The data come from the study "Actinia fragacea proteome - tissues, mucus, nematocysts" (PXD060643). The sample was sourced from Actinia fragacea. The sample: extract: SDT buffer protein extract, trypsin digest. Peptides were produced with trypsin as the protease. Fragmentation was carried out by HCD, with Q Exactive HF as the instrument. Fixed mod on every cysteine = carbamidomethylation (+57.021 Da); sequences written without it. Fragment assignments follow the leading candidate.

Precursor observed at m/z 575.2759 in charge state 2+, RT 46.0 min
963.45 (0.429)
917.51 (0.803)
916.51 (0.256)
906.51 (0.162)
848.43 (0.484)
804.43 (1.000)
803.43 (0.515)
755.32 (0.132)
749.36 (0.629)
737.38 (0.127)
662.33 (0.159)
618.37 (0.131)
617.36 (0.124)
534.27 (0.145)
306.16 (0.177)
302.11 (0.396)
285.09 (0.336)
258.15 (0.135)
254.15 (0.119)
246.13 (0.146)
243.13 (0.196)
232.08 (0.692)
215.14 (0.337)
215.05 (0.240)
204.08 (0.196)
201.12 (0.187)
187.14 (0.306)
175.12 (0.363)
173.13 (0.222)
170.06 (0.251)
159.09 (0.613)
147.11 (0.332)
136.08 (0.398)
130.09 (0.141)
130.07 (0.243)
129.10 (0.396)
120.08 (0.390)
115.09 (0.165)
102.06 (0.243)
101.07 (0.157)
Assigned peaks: {"147.11": "y1", "737.38": "y6", "129.10": "y1-H2O", "130.09": "y1-NH3", "258.15": "y2-H2O", "101.07": "immonium Q", "102.06": "immonium E", "120.08": "immonium F"}
Proposed peptides: {"(pyro)-QTEANSFLEK": 0.60, "other": 0.40}
Measured neutral mass: 1148.537 Da